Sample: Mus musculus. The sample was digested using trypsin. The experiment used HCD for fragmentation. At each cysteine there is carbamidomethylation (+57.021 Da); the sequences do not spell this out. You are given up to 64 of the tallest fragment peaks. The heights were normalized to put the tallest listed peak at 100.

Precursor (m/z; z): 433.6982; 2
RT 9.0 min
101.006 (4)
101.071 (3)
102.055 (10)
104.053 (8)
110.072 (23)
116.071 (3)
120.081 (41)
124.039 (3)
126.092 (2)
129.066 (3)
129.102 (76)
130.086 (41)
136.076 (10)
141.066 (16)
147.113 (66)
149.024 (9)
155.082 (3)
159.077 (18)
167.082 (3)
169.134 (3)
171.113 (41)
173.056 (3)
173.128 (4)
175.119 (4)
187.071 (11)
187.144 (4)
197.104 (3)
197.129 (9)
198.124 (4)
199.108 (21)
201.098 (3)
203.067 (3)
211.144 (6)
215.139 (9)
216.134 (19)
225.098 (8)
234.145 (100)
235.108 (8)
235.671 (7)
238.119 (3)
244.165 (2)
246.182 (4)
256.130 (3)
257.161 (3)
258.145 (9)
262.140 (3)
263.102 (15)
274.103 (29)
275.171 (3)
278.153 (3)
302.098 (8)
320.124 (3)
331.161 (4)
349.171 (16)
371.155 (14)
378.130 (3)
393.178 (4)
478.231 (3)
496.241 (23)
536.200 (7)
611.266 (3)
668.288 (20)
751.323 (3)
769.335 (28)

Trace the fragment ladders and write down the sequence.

Taking the precursor at m/z 433.6982 with its charge of 2+, we get a neutral mass of 865.382 Da.

Start at 19.018 (water plus a proton) and follow the y series from the C-terminus:
y1 147.113: +128.095 = K
y2 234.145: +87.032 = S
y3 349.171: +115.026 = D
y4 496.241: +147.070 = F
y5 611.266: +115.025 = D
y6 668.288: +57.022 = G
y7 769.335: +101.047 = T
Taking the last y ion from MH+ leaves 97.05 = P

In the b series, reading runs from the N-terminus and begins at a proton (1.007):
b2 199.108: +198.101 = a gap that fits P + T (order open)
b3 256.130: +57.022 = G
b4 371.155: +115.025 = D

Record: peptide PTGDFDSK, matched; mass 865.382 Da, calculated.

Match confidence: confident
Marked peaks:
mz,ion
120.081,imm(F)
129.102,y(1)-H2O
130.086,y(1)-NH3
141.066,internal TG-H2O
147.113,y(1)
159.077,internal TG
171.113,a(2)
173.056,internal GD
199.108,b(2)
203.067,internal DS
216.134,y(2)-H2O
234.145,y(2)
235.108,internal DF-CO
238.119,b(3)-H2O
256.130,b(3)
263.102,internal DF
274.103,internal TGD
320.124,internal GDF
331.161,y(3)-H2O
349.171,y(3)
371.155,b(4)
378.130,internal DFD
478.231,y(4)-H2O
496.241,y(4)
611.266,y(5)
668.288,y(6)
751.323,y(7)-H2O
769.335,y(7)